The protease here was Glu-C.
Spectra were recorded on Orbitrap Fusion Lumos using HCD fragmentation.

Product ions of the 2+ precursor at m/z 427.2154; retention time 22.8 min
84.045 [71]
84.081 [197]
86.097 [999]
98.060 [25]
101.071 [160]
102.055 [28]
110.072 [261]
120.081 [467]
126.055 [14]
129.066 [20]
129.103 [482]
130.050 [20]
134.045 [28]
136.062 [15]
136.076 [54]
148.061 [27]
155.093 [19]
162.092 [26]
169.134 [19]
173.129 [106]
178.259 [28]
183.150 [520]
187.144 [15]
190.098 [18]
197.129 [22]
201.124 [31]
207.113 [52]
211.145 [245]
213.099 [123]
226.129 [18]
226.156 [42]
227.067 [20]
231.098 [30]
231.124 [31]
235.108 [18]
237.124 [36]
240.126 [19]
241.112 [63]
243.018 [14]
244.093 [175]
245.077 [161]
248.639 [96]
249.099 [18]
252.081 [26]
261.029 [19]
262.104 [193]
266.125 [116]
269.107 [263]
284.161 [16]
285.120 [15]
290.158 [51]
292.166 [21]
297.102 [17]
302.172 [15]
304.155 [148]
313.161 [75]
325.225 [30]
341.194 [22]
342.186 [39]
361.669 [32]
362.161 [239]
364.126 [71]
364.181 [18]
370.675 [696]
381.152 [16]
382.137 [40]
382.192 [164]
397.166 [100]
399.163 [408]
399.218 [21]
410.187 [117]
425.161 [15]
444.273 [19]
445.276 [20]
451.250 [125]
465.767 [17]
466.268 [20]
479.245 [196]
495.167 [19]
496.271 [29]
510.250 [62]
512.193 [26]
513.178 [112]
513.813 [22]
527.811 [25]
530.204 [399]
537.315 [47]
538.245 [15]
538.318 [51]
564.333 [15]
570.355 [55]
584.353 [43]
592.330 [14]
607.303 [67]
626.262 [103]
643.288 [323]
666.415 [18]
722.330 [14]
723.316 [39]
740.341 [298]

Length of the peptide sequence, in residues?
7 amino acid residues.

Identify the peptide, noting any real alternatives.
LPIMHQD
Assignment confidence: high, 99%
Other possibilities: none

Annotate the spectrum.
* 86.097 = L/I immonium
* 370.675 = y6(2+)
* 183.150 = a2
* 399.163 = y3
* 530.204 = y4
* 643.288 = y5
* 740.341 = y6
* 269.107 = int MH
* 110.072 = H immonium
* 211.145 = b2
* 362.161 = y6-NH3(2+)
* 479.245 = int PIMH
* 262.104 = y2
* 244.093 = y2-H2O
* 382.192 = int IMH
* 245.077 = y2-NH3
* 101.071 = Q immonium
* 266.125 = int HQ
* 513.178 = y4-NH3
* 626.262 = y5-NH3
* 397.166 = int MHQ
* 84.045 = Q-NH3 immonium
* 607.303 = int PIMHQ
* 241.112 = int MH-CO
* 510.250 = int IMHQ
* 382.137 = y3-NH3
* 723.316 = y6-NH3
* 342.186 = int PIM
* 361.669 = y6-H2O(2+)
* 134.045 = y1
* 512.193 = y4-H2O
* 381.152 = y3-H2O
* 564.333 = a5
* 592.330 = b5
* 722.330 = y6-H2O

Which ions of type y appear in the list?
y1, y2, y3, y4, y5 and y6.

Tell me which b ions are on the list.
b2 and b5.

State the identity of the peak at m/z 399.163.
m/z 399.163 = y3; the last 3 residues (HQD), charge 1+.